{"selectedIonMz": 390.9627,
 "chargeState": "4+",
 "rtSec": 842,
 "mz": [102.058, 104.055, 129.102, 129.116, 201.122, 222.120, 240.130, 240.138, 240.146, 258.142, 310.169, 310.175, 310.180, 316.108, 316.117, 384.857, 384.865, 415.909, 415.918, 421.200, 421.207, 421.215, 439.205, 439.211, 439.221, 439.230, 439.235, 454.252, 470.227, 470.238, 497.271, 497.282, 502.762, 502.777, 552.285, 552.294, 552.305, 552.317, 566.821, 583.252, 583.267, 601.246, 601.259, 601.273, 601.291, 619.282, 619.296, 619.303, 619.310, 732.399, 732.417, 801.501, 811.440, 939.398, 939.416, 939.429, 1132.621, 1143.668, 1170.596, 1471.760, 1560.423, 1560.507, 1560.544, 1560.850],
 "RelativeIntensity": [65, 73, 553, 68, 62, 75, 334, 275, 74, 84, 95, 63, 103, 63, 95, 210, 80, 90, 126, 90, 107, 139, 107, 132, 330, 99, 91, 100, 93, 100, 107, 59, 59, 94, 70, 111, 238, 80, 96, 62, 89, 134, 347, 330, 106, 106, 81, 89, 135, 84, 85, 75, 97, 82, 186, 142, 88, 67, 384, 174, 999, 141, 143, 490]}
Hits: {"AEDIKSGKLSRELD": "90%"}
Modifications: none
Theoretical neutral mass: 1559.8155 Da
Error: +4.0 ppm
Protein: Nucleobindin-1 (NUCB1, Q02818)
Location: 77-90
Species: Homo sapiens
Assigned peaks: y13-H2O (1471.76); y13³⁺ (497.27); y5-H2O (601.29); y12³⁺ (454.25); b8-H2O (811.44); y10²⁺ (566.82); b3 (316.12); y9²⁺ (502.78); y11³⁺ (415.91); y5 (619.30); y10 (1132.62); y6 (732.40); immonium R (129.12); immonium E (102.06)

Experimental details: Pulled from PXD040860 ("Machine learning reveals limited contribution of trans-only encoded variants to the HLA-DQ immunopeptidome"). The sample originates from Homo sapiens. Conditions of this sample: run type: fraction series; strain: IHW09043; material: HLA-homozygous B lymphoblastoid cells; medium: RPMI with 15% fetal bovine serum and sodium pyruvate; extract: HLA-DQ-bound peptides (SPVL3 antibody affinity eluate); fraction: RP-HPLC fraction 17. No digest: the peptides were measured without adding a protease. For these measurements the instrument was TripleTOF 5600.